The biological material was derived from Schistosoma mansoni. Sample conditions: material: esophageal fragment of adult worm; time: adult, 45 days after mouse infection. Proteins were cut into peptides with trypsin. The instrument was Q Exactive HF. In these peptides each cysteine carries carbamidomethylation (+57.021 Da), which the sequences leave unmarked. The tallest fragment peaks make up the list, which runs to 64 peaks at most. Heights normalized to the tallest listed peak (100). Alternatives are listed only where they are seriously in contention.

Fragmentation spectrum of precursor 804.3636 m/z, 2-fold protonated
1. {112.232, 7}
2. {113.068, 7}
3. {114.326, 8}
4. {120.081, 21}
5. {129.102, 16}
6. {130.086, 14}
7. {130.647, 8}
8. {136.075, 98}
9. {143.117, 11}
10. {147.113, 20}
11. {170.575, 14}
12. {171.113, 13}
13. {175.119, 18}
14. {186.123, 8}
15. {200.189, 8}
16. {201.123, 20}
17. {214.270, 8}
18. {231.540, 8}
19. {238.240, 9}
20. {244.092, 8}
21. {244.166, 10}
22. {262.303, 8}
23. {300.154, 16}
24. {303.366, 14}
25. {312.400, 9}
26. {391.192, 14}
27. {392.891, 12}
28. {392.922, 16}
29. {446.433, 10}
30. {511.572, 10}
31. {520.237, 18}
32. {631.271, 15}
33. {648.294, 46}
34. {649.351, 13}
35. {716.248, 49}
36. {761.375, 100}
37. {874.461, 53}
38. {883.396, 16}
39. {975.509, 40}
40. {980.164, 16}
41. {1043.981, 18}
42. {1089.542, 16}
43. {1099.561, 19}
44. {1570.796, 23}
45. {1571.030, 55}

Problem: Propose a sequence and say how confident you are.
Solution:
* [Gln->pyro-Glu]-QDEYNTLLQESER: 99%

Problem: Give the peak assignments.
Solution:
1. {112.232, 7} ?
2. {113.068, 7} ?
3. {114.326, 8} ?
4. {120.081, 21} ?
5. {129.102, 16} ?
6. {130.086, 14} ?
7. {130.647, 8} ?
8. {136.075, 98} Y immonium
9. {143.117, 11} ?
10. {147.113, 20} ?
11. {170.575, 14} ?
12. {171.113, 13} ?
13. {175.119, 18} y1
14. {186.123, 8} ?
15. {200.189, 8} ?
16. {201.123, 20} ?
17. {214.270, 8} ?
18. {231.540, 8} ?
19. {238.240, 9} ?
20. {244.092, 8} ?
21. {244.166, 10} ?
22. {262.303, 8} ?
23. {300.154, 16} ?
24. {303.366, 14} ?
25. {312.400, 9} ?
26. {391.192, 14} y3
27. {392.891, 12} ?
28. {392.922, 16} ?
29. {446.433, 10} ?
30. {511.572, 10} ?
31. {520.237, 18} y4
32. {631.271, 15} y5-NH3
33. {648.294, 46} y5
34. {649.351, 13} ?
35. {716.248, 49} b6-H2O
36. {761.375, 100} y6
37. {874.461, 53} y7
38. {883.396, 16} ?
39. {975.509, 40} y8
40. {980.164, 16} ?
41. {1043.981, 18} ?
42. {1089.542, 16} y9
43. {1099.561, 19} ?
44. {1570.796, 23} ?
45. {1571.030, 55} ?

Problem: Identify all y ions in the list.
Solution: y1, y3, y4, y5, y6, y7, y8 and y9.

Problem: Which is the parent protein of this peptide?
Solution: dynamin GTPase (G4V9Q0), residues 646 to 658.